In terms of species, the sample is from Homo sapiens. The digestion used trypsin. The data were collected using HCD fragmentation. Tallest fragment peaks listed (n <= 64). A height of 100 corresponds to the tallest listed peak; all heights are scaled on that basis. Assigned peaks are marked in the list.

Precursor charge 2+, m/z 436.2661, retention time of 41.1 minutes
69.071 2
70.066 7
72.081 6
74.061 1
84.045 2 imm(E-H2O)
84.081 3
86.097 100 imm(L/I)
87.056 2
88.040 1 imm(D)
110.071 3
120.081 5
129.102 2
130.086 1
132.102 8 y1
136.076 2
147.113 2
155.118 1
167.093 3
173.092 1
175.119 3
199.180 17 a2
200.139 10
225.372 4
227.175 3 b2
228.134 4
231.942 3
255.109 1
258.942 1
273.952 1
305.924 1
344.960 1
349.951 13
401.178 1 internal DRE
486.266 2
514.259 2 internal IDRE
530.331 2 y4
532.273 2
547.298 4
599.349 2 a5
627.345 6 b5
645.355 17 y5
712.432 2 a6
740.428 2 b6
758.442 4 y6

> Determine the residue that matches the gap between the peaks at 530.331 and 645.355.
The peaks are 115.024 apart, matching aspartate (D) with residue mass 115.027.

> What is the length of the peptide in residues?
It contains 7 residues.

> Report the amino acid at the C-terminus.
Leucine or isoleucine, written L/I.

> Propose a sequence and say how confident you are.
LIDREII
Match confidence: highly likely

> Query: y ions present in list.
y1, y4, y5 and y6.

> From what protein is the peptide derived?
NADH-cytochrome b5 reductase 3 (CYB5R3, P00387), residues 47 to 53.

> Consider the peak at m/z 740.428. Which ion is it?
The peak at m/z 740.428 is the ion b6, which here means the first 6 residues (LIDREI), charge 1+.